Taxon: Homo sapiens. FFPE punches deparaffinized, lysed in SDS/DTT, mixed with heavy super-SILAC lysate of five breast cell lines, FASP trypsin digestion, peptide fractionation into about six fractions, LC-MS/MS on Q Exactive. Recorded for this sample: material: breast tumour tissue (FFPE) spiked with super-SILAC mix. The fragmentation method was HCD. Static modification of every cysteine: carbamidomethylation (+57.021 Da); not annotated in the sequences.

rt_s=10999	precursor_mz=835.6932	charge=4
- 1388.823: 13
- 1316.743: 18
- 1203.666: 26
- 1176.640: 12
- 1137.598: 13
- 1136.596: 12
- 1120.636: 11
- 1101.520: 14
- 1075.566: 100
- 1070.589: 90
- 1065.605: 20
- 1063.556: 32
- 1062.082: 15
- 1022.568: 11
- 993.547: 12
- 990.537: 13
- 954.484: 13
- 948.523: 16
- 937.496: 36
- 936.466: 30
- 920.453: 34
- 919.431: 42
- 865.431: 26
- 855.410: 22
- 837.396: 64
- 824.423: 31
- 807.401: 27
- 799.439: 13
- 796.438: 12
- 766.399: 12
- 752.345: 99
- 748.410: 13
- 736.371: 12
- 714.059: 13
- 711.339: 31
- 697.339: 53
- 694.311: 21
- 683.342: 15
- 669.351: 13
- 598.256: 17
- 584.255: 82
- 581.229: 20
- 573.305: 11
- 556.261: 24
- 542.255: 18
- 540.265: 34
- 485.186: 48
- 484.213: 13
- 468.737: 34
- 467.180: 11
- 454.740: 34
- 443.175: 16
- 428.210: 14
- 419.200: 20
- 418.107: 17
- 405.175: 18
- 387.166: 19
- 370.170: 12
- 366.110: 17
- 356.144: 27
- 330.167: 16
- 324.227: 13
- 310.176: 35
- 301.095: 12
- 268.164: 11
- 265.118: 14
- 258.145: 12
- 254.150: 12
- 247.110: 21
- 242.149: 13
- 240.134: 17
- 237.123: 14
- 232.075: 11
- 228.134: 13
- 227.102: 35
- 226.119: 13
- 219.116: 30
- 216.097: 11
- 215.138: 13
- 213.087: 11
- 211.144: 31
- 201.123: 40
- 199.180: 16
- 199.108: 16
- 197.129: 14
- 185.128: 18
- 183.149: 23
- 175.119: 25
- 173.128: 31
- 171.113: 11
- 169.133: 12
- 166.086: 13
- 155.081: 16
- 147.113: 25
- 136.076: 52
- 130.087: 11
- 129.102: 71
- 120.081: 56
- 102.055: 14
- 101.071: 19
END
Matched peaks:
mz,ion
101.071,imm. Q
102.055,imm. E
129.102,y1-H2O+
130.087,y1-NH3+
136.076,imm. Y
147.113,y1+
155.081,int PG
169.133,int VP-CO
171.113,int IG
173.128,int TV-CO
183.149,int PL-CO
197.129,int VP
199.108,a2+
201.123,int TV
211.144,int PL
213.087,int PD
216.097,int SQ
219.116,int VM[Oxidation]-CO
227.102,b2+
228.134,int NL
240.134,int GTV-H2O
247.110,int VM[Oxidation]
254.150,int VPG
258.145,int GTV
310.176,y2+
324.227,int PLL
356.144,b3+
370.170,int PGSQ
443.175,int PDTE
467.180,b4-H2O+
484.213,int PGSQN
485.186,b4+
540.265,y4+
556.261,a5+
584.255,b5+
598.256,int PGSQNN
697.339,b6+
714.059,y19+++
752.345,y6+
837.396,b8-H2O+
855.410,b8+
865.431,y7+
936.466,b9-H2O+
954.484,b9+
993.547,y17++
1070.589,y19++
1075.566,y9+
1101.520,b10+
1203.666,y10+
1316.743,y11+
Call: PEEEVIGTVM[Oxidation]VPGSQNNLLLKPLLPDTEYK
Estimated confidence: 99%
Could also be: none
Elemental formula: C149H243N35O49S | Precursor error: +3.5 ppm | Intensity explained: 61% | Taxon: Homo sapiens | Precursor neutral mass: 3338.744 Da